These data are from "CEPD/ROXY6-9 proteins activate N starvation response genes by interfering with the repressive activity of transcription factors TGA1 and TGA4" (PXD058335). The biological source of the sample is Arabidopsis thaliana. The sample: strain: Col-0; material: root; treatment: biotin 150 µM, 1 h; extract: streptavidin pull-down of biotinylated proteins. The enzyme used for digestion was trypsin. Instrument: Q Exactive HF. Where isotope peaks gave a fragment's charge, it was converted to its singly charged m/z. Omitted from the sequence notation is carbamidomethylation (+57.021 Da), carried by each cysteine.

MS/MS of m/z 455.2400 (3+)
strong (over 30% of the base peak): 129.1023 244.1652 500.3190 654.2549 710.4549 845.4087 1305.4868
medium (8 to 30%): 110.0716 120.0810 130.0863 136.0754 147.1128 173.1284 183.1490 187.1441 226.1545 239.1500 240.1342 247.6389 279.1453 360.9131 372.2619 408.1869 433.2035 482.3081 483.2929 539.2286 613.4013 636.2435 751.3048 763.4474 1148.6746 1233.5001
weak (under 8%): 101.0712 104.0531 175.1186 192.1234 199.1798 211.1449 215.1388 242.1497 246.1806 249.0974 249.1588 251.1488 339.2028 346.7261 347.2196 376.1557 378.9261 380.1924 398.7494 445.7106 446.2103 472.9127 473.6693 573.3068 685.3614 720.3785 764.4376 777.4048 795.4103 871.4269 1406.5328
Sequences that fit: {"[+27.9949]-LHEMDPLQKPK": "90%"}
Modifications: formylation on the N-terminus; Intensity explained: 60%; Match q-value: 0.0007
Fragment assignments: Q immonium = 101.07; M immonium = 104.05; H immonium = 110.07; y1-H2O = 129.10; y1-NH3 = 130.09; y1 = 147.11; internal-PL-CO = 183.15; internal-PL = 211.14; y2-H2O = 226.15; y4-NH3++ = 242.15; y2 = 244.17; a2 = 251.15; b2 = 279.15; internal-PLQ = 339.20; y6-NH3++ = 347.22; y3 = 372.26; b6++ = 376.16; a3 = 380.19; b3 = 408.19; y4-H2O = 482.31; y4-NH3 = 483.29; y4 = 500.32; b4 = 539.23; y5 = 613.40; b5-H2O = 636.24; b5 = 654.25; y6 = 710.45; b6 = 751.30